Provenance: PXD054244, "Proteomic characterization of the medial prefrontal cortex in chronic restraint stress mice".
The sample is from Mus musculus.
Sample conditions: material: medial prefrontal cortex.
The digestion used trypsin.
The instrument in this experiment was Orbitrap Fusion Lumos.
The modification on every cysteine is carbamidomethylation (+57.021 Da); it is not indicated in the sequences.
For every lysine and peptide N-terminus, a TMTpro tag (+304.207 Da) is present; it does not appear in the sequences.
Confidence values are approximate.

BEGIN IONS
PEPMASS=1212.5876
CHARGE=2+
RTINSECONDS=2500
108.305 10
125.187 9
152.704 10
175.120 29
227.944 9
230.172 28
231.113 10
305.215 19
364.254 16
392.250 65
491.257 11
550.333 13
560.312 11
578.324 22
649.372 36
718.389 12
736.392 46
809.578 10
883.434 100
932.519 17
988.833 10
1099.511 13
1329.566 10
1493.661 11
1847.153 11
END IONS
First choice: SWASPVYTETDGTFSSTQR
Confidence: confident
PTMs: only the fixed ones
Calculated monoisotopic mass: 2423.1566 Da
Precursor error: +1.7 ppm
Backbone bonds with an ion: 10 of 18
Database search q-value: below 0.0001
Organism: Mus musculus
Measured neutral mass: 2423.161 Da
Stretches of unproven order: P5-V6, T8-E9, T10-D11, G12-S15, S16-Q18
Fragment matches: y8 = 883.43; b1 = 392.25; b4 = 736.39; b3 = 649.37; y1 = 175.12; b2 = 578.32; tag ion = 305.22; b6 = 932.52; a1 = 364.25; a2 = 550.33; y10 = 1099.51; b4-H2O = 718.39; y4 = 491.26; b2-H2O = 560.31; y12 = 1329.57